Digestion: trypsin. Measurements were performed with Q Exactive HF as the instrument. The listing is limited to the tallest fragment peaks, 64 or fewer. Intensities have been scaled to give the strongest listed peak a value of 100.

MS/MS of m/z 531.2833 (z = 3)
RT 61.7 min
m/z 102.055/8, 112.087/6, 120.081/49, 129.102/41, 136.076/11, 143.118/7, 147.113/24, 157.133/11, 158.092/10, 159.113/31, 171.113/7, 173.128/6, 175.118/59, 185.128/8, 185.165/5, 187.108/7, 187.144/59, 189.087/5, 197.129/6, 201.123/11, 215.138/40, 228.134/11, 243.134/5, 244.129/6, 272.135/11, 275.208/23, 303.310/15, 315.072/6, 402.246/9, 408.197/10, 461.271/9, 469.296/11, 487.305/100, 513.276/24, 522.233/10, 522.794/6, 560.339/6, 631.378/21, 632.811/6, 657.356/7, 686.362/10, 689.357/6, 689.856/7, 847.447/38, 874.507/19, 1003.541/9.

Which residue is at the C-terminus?
Lysine (K).

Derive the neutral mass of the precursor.
1590.828 Da, calculated as (m/z − 1.00728) × 3.

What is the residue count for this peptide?
It contains 15 residues.

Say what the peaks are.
{"102.055": "immonium E", "129.102": "y1-H2O", "147.113": "y1", "187.108": "y3-NH3²⁺", "187.144": "a2", "197.129": "b2-H2O", "215.138": "b2", "244.129": "int. GVS", "275.208": "y2", "461.271": "y4", "560.339": "y5", "631.378": "y6", "632.811": "y12²⁺", "657.356": "y13-CH4SO²⁺", "689.357": "y13²⁺", "689.856": "y13²⁺ M+1", "847.447": "y8", "1003.541": "y10"}

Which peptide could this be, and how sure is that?
ITLNM[Oxidation]GVSEAVADKK, 99%

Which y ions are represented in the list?
y1, y2, y4, y5, y6, y8, y10, y12 and y13.

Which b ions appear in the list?
b2.

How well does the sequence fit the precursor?
The error is -0.4 ppm relative to the theoretical m/z of 531.2835.